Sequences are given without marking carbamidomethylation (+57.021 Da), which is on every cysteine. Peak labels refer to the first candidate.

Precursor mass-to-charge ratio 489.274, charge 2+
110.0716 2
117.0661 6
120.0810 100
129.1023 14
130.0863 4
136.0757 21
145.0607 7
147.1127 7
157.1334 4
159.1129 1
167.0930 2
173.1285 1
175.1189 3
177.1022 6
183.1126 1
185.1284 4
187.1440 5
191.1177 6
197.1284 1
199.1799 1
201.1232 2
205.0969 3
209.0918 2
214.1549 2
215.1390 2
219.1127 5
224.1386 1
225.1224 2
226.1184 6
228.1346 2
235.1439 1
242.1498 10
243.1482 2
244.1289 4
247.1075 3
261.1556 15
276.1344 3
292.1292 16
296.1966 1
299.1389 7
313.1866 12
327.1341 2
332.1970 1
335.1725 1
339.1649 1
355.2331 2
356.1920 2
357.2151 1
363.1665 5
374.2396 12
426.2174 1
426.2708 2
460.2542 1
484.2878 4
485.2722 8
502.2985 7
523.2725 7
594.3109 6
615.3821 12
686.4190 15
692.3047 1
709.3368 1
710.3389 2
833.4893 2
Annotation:
147.11	y1
261.16	y2
374.24	y3
502.30	y4
615.38	y5
686.42	y6
833.49	y7
145.06	b2
292.13	b3
363.17	b4
129.10	y1-H2O
130.09	y1-NH3
244.13	y2-NH3
357.22	y3-NH3
484.29	y4-H2O
485.27	y4-NH3
117.07	a2
335.17	a4
157.13	int AI-CO
177.10	int GF-CO
185.13	int AI
191.12	int FA-CO
205.10	int GF
214.15	int IQ-CO
219.11	int FA
228.13	int LN
242.15	int IQ
276.13	int GFA
313.19	int AIQ
332.20	int FAI
355.23	int IQL
356.19	int QLN
426.27	int AIQL
460.25	int FAIQ
120.08	immonium F
Peptide candidates:
* SGFAIQLNK, 99%
PTMs: none
Chemical formula: C44H72N12O13
Theoretical neutral mass: 976.5342 Da
Matched intensity: 77%
Cleavages seen: 7 of 8
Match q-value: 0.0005
Observed mass: 976.533 Da

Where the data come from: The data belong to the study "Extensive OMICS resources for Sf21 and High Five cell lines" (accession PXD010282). The study covers Spodoptera frugiperda and Trichoplusia ni. The sample: strain: Sf21; material: cells; extract: tryptic peptides, high pH reversed-phase prefractionated; method: MaxQuant Andromeda peak list, HCD FTMS. The digesting enzyme was trypsin. The software merged each recognised isotope cluster into one peak at charge 1.